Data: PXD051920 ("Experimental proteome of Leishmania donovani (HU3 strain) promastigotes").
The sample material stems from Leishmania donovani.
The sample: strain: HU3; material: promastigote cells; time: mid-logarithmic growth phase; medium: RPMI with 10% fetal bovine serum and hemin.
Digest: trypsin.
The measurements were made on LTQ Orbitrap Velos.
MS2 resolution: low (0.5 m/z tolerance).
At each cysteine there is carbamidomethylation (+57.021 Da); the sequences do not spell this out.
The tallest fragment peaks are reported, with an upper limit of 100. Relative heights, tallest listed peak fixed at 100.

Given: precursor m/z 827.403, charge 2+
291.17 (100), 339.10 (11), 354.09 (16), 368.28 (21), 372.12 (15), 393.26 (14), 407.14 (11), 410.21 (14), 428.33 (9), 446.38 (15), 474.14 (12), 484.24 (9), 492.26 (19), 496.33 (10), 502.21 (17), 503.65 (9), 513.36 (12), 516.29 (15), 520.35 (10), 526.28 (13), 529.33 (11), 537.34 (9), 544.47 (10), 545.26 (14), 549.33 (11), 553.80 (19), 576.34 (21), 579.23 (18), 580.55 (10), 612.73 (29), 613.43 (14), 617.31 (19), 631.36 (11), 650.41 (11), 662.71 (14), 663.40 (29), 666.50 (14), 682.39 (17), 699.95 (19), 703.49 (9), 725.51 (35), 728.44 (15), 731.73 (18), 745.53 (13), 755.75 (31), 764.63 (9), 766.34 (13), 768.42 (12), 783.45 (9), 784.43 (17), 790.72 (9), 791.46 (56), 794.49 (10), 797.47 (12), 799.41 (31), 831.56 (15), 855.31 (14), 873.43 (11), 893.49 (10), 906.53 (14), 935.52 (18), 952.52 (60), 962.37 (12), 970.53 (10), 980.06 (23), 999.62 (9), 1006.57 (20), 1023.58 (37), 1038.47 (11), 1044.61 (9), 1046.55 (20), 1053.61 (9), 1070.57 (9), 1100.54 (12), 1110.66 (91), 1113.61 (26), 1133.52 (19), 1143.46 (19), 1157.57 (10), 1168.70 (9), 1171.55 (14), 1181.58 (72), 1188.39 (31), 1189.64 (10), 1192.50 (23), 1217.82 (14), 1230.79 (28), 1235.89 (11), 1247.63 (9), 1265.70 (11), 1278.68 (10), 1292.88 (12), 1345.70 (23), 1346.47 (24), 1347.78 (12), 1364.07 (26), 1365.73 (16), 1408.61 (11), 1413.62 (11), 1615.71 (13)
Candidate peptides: {"GQWTASADNGYLVSGK": 0.99}
Calculated monoisotopic mass: 1652.7794 Da
Bond coverage: 7 of 15
Order not fixed by the main ion series: G1-W3, D8-G10, Y11-V13, S14-K16
Annotation:
mz,ion
291.17,y3
1110.66,y11
1181.58,y12
952.52,y9
1023.58,y10
1345.70,b13-H2O
1006.57,y10-NH3
1133.52,b11-H2O
935.52,y9-NH3
372.12,b3
516.29,a5
666.50,y6
526.28,b5-H2O
631.36,b6
970.53,b10-H2O
1247.63,b12-NH3